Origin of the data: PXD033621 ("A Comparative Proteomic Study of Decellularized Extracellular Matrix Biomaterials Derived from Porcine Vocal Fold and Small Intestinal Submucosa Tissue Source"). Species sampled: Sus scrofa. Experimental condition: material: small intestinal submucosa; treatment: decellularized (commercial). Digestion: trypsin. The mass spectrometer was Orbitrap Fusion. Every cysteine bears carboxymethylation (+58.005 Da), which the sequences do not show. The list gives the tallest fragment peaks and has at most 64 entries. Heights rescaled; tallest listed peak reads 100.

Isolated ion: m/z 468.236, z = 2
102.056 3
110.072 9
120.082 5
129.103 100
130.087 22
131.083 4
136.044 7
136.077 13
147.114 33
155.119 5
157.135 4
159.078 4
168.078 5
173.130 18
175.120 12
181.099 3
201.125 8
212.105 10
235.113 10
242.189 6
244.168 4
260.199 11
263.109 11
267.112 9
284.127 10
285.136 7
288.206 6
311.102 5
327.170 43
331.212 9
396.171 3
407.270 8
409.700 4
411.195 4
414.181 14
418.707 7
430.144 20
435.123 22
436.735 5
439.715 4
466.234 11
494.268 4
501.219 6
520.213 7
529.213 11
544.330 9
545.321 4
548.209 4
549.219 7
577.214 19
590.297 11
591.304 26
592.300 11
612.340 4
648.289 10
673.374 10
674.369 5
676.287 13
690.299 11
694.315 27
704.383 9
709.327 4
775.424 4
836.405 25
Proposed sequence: VM(+31.99)EHFIK, probability 90%
Chemical formula: C42H66N10O12S; Theoretical neutral mass: 934.4582 Da; Intensity explained: 50%; Bonds covered: 6 of 6; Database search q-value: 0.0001; Order not fixed by the main ion series: none
Peak labels: Imm-E (102.056); Imm-H (110.072); Imm-F (120.082); y1-H2O (129.103); y1-NH3 (130.087); y1 (147.114); a2 (235.113); y2-H2O (242.189); y2 (260.199); b2 (263.109); int EHF-H2O (396.171); y3 (407.270); y6-H2O++ (409.700); int EHF (414.181); y6++ (418.707); int M(+31.99)EH (430.144); a4 (501.219); b4 (529.213); y4 (544.330); int M(+31.99)EHF (577.214); a5 (648.289); y5 (673.374); b5 (676.287); y6 (836.405)